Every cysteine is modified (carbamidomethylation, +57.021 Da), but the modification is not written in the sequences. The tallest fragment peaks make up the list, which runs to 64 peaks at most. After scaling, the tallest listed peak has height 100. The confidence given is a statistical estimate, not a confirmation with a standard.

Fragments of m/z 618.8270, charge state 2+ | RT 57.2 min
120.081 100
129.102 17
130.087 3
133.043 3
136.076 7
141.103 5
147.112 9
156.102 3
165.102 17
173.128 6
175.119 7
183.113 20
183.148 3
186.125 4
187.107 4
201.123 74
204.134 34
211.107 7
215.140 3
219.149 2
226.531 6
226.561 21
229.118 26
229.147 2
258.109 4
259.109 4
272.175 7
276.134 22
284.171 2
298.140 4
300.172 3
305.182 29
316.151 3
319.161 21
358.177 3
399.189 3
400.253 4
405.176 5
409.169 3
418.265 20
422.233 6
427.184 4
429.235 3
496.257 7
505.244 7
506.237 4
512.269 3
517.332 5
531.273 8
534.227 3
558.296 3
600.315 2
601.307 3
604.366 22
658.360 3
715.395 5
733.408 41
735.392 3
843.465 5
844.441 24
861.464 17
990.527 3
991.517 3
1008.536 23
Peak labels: y1 at 147.112, y2 at 204.134, y3 at 305.182, y4 at 418.265, y5 at 517.332, y6 at 604.366, y7 at 733.408, y8 at 861.464, y9 at 1008.536, b2 at 229.118, y1-H2O at 129.102, y1-NH3 at 130.087, y2-H2O at 186.125, y2-NH3 at 187.107, y4-H2O at 400.253, y7-H2O at 715.395, y8-NH3 at 844.441, y8-H2O++ at 422.233, y9-H2O at 990.527, y9-NH3 at 991.517, y9-NH3++ at 496.257, b2-H2O at 211.107, b3-H2O at 358.177, a2 at 201.123, int(LT) at 215.140, int(QE) at 258.109, int(FQ) at 276.134, int(ESV-H2O) at 298.140, int(ESV) at 316.151, int(FQE) at 405.176, int(ESVL) at 429.235, Imm-F at 120.081
Putative peptide: EVFQESVLTGK
Estimated probability: 0.99
Molecular formula: C55H89N13O19
Error: -0.3 ppm
Explained intensity: 74%
Bond coverage: 9 of 10
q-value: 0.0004
Order taken from the database: E1-V2

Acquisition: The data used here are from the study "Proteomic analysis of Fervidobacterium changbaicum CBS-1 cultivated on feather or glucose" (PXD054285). Source organism: Fervidobacterium changbaicum. Proteolytic enzyme: trypsin. Instrument = Orbitrap Exploris 480.